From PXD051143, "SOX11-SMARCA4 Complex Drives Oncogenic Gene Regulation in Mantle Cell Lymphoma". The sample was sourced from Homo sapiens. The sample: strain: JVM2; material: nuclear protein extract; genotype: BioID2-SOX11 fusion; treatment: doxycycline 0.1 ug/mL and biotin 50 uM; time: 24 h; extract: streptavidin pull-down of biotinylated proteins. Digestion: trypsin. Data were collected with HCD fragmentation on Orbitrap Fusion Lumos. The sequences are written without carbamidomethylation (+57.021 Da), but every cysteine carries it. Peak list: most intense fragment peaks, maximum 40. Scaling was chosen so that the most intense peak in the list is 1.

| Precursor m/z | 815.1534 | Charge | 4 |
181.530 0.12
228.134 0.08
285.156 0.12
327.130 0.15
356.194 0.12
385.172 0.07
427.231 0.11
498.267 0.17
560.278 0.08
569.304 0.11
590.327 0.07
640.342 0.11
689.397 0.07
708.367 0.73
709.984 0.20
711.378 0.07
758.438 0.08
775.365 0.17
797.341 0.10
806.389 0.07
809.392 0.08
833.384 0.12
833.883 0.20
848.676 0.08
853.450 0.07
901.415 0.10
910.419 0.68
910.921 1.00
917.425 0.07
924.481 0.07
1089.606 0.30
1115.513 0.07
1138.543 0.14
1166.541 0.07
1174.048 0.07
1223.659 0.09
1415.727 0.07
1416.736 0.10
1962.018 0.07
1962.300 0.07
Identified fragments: b4 285.16, b5 356.19, b6 427.23, b7 498.27, b8 569.30, b9 640.34, b10 711.38, y8 775.37, y19 2+ 833.38, y19 2+ isotope 833.88, b12 853.45, y21-H2O 2+ 901.42, y21 2+ 910.42, y21 2+ isotope 910.92, b13 924.48, y12 1115.51
Hits:
- AAAAAAAAAAAAASVGGTIPGPGPGGGQGPGEGGEGQTAR (very likely, 90%)
Share of listed intensity explained: 52%
Source protein: Putative Polycomb group protein ASXL2 (ASXL2, Q76L83)
Location: 672-711
Organism: Homo sapiens
Probable co-eluting peptide: TIPNDPGFVVTLSNR, 2+, precursor 815.43. Ions: y5 590.33, y6 689.40, y10 1089.61, y13 1415.73